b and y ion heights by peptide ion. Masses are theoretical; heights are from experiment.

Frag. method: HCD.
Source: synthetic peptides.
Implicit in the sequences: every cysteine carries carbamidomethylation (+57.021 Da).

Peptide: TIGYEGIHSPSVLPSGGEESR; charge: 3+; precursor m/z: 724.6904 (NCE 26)
215.139/1899 = b2
262.151/300 = y2
272.160/400 = b3
391.194/100 = y3
409.686/6699 = y8^2+
466.228/1000 = y9^2+
571.777/400 = b11^2+
577.258/300 = y5
607.804/500 = y12^2+
621.312/900 = b12^2+
634.279/800 = y6
677.854/500 = b13^2+
719.850/400 = y14^2+
721.311/1300 = y7
804.902/400 = y16^2+
818.364/10000 = y8
869.424/500 = y17^2+
871.431/200 = b8
931.448/700 = y9
950.955/300 = y18^2+
958.463/300 = b9
979.466/6499 = y19^2+
1142.548/400 = b11
1214.601/500 = y12
1241.616/1500 = b12
1301.633/200 = y13
1354.700/1500 = b13

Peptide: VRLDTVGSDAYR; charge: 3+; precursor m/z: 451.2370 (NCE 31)
175.119/1500 = y1
242.648/200 = b4^2+
256.177/300 = b2
293.171/500 = b5^2+
306.143/300 = y5^2+
338.182/1300 = y2
409.219/4299 = y3
484.288/3401 = b4
524.246/3301 = y4
585.336/9902 = b5
611.278/1899 = y5
668.300/10000 = y6
684.404/1300 = b6
741.425/1000 = b7
767.368/200 = y7

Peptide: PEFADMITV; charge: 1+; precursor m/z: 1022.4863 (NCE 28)
227.103/2100 = b2
374.171/3301 = b3
445.208/2300 = b4
560.235/10000 = b5
691.276/9702 = b6
804.360/4299 = b7
905.407/5698 = b8

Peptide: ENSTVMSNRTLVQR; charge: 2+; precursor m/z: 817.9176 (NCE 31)
175.119/10000 = y1
244.093/800 = b2
303.178/1000 = y2
331.125/400 = b3
402.246/800 = y3
432.173/700 = b4
515.330/400 = y4
531.241/300 = b5
552.801/400 = y9^2+
602.335/200 = y10^2+
616.378/1300 = y5
652.859/500 = y11^2+
696.375/1200 = y12^2+
753.396/7798 = y13^2+
1019.457/500 = b9
1233.589/1000 = b11
1332.658/800 = b12
1460.716/2200 = b13

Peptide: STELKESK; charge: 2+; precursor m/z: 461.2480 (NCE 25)
147.113/1500 = y1
189.087/6099 = b2
234.145/9302 = y2
302.687/100 = y5^2+
318.130/2600 = b3
344.679/200 = b6^2+
363.187/1600 = y3
367.208/3101 = y6^2+
417.732/5400 = y7^2+
431.214/1400 = b4
491.282/3401 = y4
559.309/800 = b5
604.366/5601 = y5
688.351/5601 = b6
733.409/10000 = y6
775.383/1000 = b7
834.457/500 = y7

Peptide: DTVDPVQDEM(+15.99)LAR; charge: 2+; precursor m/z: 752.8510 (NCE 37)
175.119/2856 = y1
217.082/10000 = b2
246.156/1632 = y2
316.150/1428 = b3
359.240/1428 = y3
431.177/1224 = b4
439.705/204 = y7^2+
489.240/204 = y8^2+
506.276/1428 = y4
528.230/408 = b5
537.766/2041 = y9^2+
635.318/2449 = y5
750.345/3674 = y6
878.404/6328 = y7
977.472/2041 = y8
1074.525/5918 = y9
1189.552/1428 = y10

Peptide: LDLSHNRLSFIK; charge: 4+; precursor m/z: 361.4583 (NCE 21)
147.113/500 = y1
229.118/700 = b2
338.866/300 = y8^3+
367.877/700 = y9^3+
405.572/2300 = y10^3+
439.266/600 = y7^2+
443.914/10000 = y11^3+
507.796/1000 = y8^2+
518.780/200 = b9^2+
551.312/5298 = y9^2+
592.315/600 = b10^2+
607.854/100 = y10^2+

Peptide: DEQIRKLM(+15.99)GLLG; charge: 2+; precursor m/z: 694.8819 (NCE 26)
189.123/1400 = y2
245.077/1700 = b2
359.229/200 = y4
373.135/3799 = b3
442.253/200 = b7^2+
486.219/900 = b4
506.264/500 = y5
508.818/100 = y9^2+
515.771/1400 = b8^2+
544.282/1300 = b9^2+
572.847/1801 = y10^2+
600.824/6899 = b10^2+
619.348/400 = y6
637.368/3899 = y11^2+
642.321/1500 = b5
657.366/10000 = b11^2+
747.443/300 = y7
770.416/800 = b6
883.500/1300 = b7
903.544/400 = y8
1016.628/300 = y9
1030.535/600 = b8
1087.556/200 = b9
1144.687/100 = y10
1200.641/400 = b10

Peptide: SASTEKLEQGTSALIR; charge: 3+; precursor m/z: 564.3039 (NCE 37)
159.076/9702 = b2
175.119/3999 = y1
246.108/900 = b3
288.203/2000 = y2
330.706/200 = y6^2+
359.193/500 = b7^2+
401.287/2900 = y3
472.324/3401 = y4
476.199/200 = b5
559.356/7100 = y5
604.294/200 = b6
608.356/2600 = y11^2+
660.404/3000 = y6
672.878/600 = y12^2+
717.425/10000 = y7
723.402/600 = y13^2+
758.896/400 = b15^2+
766.918/1700 = y14^2+
802.436/200 = y15^2+
845.484/5801 = y8
974.527/7598 = y9
1087.611/6201 = y10
1215.706/800 = y11
1344.748/200 = y12

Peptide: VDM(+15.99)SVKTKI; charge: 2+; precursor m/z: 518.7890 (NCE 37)
132.102/6187 = y1
215.103/10000 = b2
260.197/6187 = y2
361.245/4741 = y3
362.138/2886 = b3
411.741/3093 = y7^2+
449.170/2783 = b4
469.255/3401 = y8^2+
489.340/9072 = y4
588.408/2783 = y5
675.440/8970 = y6
777.381/1031 = b7
822.475/2783 = y7
937.502/4741 = y8

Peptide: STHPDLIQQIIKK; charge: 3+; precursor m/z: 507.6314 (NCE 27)
147.113/1600 = y1
189.087/800 = b2
275.208/1300 = y2
315.221/200 = y5^2+
326.146/2200 = b3
379.250/700 = y6^2+
382.701/400 = b7^2+
388.292/1400 = y3
435.792/400 = y7^2+
446.730/800 = b8^2+
492.334/300 = y8^2+
501.376/2000 = y4
510.759/800 = b9^2+
538.226/800 = b5
567.301/900 = b10^2+
598.374/10000 = y10^2+
629.434/2900 = y5
651.310/6699 = b6
666.904/4099 = y11^2+
757.493/3201 = y6
764.394/2900 = b7
870.577/300 = y7
892.452/600 = b8
983.661/200 = y8
1020.511/600 = b9
1098.688/200 = y9
1133.595/200 = b10
1246.679/200 = b11